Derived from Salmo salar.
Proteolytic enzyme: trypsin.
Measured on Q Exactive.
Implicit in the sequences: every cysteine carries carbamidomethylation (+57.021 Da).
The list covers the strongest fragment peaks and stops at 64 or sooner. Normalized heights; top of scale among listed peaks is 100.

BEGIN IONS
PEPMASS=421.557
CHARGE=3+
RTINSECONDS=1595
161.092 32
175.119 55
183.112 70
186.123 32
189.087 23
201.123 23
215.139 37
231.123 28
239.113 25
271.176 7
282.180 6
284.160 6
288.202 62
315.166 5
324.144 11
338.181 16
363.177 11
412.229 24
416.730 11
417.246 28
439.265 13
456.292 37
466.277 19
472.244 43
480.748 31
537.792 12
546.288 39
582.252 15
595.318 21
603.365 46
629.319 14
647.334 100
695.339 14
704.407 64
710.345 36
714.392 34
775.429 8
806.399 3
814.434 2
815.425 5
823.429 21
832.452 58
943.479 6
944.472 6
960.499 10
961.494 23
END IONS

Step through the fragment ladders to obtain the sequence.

At charge 3+, a precursor m/z of 421.557 gives a neutral mass of 1261.649 Da.

With water plus a proton (19.018) as the starting point, the y ladder from the C-terminus reads:
y1 175.119: +156.101 = R
y2 288.202: +113.083 = L/I
y3 417.246: +129.044 = E
y4 546.288: +129.042 = E
y5 647.334: +101.046 = T
y6 775.429: +128.095 = K
y7 832.452: +57.023 = G
y8 961.494: +129.042 = E
Gap from the last y ion to MH+: 301.16 = a stretch that the mass alone does not identify

So far the sequence reads [gap 301.16]EGKTEELR, with masses in place of the unread parts. Read L as L or I.

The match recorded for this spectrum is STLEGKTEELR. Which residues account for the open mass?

The gap of 301.16 is STL, calculated 301.164.
Calculated mass 1261.651 Da; observed 1261.649 Da.

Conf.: very high
Peak annotations: 161.092: a2 | 175.119: y1 | 186.123: internal-GK | 189.087: b2 | 215.139: internal-TL | 271.176: y2-NH3 | 284.160: b3-H2O | 288.202: y2 | 315.166: y5-H2O++ | 416.730: y7++ | 417.246: y3 | 472.244: y8-H2O++ | 537.792: y9++ | 546.288: y4 | 629.319: y5-H2O | 647.334: y5 | 775.429: y6 | 814.434: y7-H2O | 815.425: y7-NH3 | 832.452: y7 | 943.479: y8-H2O | 944.472: y8-NH3 | 961.494: y8